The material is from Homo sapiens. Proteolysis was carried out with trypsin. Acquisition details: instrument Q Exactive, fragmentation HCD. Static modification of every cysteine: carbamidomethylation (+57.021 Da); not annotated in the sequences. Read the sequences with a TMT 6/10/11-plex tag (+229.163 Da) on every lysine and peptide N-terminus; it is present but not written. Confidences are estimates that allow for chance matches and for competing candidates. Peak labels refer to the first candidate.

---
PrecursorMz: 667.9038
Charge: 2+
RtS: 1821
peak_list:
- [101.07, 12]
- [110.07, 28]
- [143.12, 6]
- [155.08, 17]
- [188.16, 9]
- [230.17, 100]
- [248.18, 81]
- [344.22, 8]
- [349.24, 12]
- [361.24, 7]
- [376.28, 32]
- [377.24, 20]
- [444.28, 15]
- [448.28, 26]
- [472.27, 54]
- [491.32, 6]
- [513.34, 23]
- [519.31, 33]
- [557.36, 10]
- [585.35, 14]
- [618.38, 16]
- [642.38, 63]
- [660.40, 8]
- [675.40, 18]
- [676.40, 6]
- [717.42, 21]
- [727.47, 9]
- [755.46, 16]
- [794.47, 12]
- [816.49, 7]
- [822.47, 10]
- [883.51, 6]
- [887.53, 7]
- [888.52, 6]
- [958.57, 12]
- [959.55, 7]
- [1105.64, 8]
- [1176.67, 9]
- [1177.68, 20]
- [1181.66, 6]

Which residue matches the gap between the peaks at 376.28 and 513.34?
The separation is 137.06, consistent with histidine (H) at residue mass 137.06.

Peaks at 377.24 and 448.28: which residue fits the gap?
The two peaks differ by 71.04; this matches alanine (A), residue mass 71.04.

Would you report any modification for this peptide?
None to report.

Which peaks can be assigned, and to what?
y1 = 376.28, y2 = 513.34, y3 = 660.40, y4 = 717.42, y5 = 816.49, y6 = 887.53, y7 = 958.57, b1 = 377.24, b2 = 448.28, b3 = 519.31, b4 = 618.38, b5 = 675.40, b6 = 822.47, a1 = 349.24, a3 = 491.32, H immonium = 110.07, tag ion = 230.17

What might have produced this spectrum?
* FAAVGFHK - 0.99

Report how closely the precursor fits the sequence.
The error is +1.4 ppm relative to the theoretical m/z of 667.9029.

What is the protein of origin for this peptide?
Estradiol 17-beta-dehydrogenase 11 (HSD17B11, Q8NBQ5), residues 190 to 197.

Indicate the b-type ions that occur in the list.
b1, b2, b3, b4, b5 and b6.

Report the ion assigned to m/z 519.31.
At m/z 519.31 the ion is b3, which denotes the first 3 residues (FAA), charge 1+.